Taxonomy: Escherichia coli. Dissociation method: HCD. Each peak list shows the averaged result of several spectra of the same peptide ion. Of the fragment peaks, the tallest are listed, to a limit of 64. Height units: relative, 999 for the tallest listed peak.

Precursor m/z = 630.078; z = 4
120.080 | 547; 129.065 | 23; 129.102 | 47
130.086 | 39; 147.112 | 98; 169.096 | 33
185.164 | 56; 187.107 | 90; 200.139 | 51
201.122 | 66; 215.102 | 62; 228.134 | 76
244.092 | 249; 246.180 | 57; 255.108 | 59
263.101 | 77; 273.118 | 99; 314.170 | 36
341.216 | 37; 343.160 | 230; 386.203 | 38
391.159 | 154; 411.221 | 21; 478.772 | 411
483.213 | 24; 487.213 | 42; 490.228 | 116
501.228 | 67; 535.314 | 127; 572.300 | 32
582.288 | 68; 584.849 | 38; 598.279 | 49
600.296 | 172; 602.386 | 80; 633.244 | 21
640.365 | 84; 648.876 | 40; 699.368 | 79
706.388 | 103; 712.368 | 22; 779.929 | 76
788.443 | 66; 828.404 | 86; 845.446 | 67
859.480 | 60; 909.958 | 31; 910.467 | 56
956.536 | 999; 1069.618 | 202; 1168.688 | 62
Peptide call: GSQIDVVEMFDQVIPAADKDIVK (prob. 0.99)
Modified residues: none | Matched intensity: 95% | Protein match: Dihydrolipoyl dehydrogenase (lpdA, P0A9P0) | Organism: Escherichia coli | Stretches of unproven order: G1-Q3, A17-D18, K19-I21
Explained peaks: immonium F at 120.080; y1-H2O at 129.102; y1-NH3 at 130.086; y1 at 147.112; internal-PA at 169.096; internal-DV-CO at 187.107; internal-QV-CO at 200.139; internal-DV at 215.102; internal-QV at 228.134; internal-DQ at 244.092; y2 at 246.180; b3-H2O at 255.108; internal-FD at 263.101; b3 at 273.118; internal-DVV at 314.170; internal-QVI at 341.216; internal-DQV at 343.160; b4 at 386.203; internal-FDQ at 391.159; y9²⁺ at 478.772; b5-H2O at 483.213; internal-FDQV at 490.228; b5 at 501.228; y10²⁺ at 535.314; a6 at 572.300; b6-H2O at 582.288; y11²⁺ at 584.849; internal-PAADKD at 598.279; b6 at 600.296; y5 at 602.386; y12-NH3²⁺ at 640.365; y12²⁺ at 648.876; b7 at 699.368; y13²⁺ at 706.388; y14²⁺ at 779.929; y7 at 788.443; b8 at 828.404; y15²⁺ at 845.446; y8 at 859.480; y16²⁺ at 909.958; y16²⁺ M+1 at 910.467; y9 at 956.536; y10 at 1069.618; y11 at 1168.688